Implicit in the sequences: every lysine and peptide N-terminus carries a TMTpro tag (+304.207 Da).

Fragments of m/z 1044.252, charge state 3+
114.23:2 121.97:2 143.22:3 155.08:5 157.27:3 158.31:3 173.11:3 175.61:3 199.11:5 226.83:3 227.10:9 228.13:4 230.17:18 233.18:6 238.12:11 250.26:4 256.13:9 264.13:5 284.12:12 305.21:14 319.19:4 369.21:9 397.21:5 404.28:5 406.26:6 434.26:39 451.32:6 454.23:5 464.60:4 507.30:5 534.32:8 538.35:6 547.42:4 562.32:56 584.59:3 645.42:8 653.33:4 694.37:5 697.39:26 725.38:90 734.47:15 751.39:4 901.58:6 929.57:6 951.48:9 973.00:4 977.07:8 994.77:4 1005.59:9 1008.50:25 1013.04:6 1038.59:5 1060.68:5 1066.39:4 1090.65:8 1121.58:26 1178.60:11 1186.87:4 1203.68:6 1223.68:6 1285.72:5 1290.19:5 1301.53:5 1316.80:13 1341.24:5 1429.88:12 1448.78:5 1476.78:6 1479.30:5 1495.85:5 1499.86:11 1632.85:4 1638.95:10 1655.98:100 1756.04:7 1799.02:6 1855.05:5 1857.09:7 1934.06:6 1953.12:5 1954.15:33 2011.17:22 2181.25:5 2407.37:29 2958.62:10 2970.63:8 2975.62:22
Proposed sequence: EQYPEGLGPTVPELGAQGIRPVSK 99%
Bonds covered: 14 of 23
From protein: Isochorismatase domain-containing protein 2A (Isoc2a, P85094)
Position in protein: 59-82
Protein's organism: Mus musculus
Order not shown by the fragments: P4-E5, P9-V11, P12-E13, G15-Q17, G18-R20, P21-V22
Annotation:
- int(GP), 155.08
- int(PT), 199.11
- int(PE), 227.10
- int(GLG), 228.13
- int(GPT-18), 238.12
- int(GPT), 256.13
- int(PEG), 284.12
- cleaved tag, 305.21
- int(LGPT), 369.21
- int(PEGL), 397.21
- a1, 406.26
- b1, 434.26
- y1, 451.32
- int(PEGLG), 454.23
- a2, 534.32
- y2, 538.35
- b2, 562.32
- a3, 697.39
- b3, 725.38
- y4, 734.47
- b5, 951.48
- y16(2+), 977.07
- y17(2+), 1005.59
- b6, 1008.50
- parent-17(3+), 1038.59
- y7, 1060.68
- y19(2+), 1090.65
- b7, 1121.58
- b8, 1178.60
- y21(2+), 1203.68
- y10, 1316.80
- y11, 1429.88
- y13-17, 1638.95
- y13, 1655.98

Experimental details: The sample derives from Mus musculus. Experimental condition: strain: C57BL/6J; genotype: wild type; mixed in run: ages 6, 15, 24 and 30 months. The enzyme used for digestion was trypsin. Mass spectrometer: Orbitrap Fusion Lumos.